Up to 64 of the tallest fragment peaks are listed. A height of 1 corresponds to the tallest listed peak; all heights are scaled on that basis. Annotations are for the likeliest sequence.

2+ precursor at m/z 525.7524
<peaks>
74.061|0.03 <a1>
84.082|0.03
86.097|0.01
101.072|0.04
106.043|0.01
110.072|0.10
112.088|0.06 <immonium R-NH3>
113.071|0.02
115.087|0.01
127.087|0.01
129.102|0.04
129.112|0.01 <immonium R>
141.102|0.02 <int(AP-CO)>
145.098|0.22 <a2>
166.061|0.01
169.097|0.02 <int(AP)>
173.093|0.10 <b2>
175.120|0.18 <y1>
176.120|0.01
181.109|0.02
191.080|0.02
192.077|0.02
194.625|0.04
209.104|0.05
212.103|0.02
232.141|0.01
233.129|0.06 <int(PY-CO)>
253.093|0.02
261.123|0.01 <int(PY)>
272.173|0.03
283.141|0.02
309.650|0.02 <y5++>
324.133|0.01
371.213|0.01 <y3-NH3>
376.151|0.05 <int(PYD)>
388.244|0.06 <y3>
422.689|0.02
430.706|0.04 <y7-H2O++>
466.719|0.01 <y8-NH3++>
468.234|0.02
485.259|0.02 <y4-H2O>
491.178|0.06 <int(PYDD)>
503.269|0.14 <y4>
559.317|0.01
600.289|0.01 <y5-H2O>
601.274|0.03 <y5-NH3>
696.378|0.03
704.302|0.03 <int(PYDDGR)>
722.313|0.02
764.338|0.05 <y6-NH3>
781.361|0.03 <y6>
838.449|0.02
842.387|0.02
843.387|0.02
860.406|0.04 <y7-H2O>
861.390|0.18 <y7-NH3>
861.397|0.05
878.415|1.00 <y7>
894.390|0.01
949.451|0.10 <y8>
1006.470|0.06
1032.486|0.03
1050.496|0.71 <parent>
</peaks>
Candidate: TAPYDDGRR - confident, 99%
Matched intensity: 79% | Bond coverage: 7 of 8 | From protein: Gamma-glutamylputrescine oxidoreductase (puuB1, A0ABY3YVJ4) | Species: Streptomyces rimosus | Residues the ladder does not order: G7-R8

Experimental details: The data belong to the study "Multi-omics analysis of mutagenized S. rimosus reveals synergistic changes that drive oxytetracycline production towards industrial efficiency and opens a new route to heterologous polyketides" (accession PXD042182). Source species: Streptomyces rimosus subsp. rimosus. Sample details: material: cells. The protein sample was treated with trypsin for digestion. Spectra from Q Exactive HF. Multiply charged fragments may be listed at their singly charged m/z, since the data were charge-deconvoluted.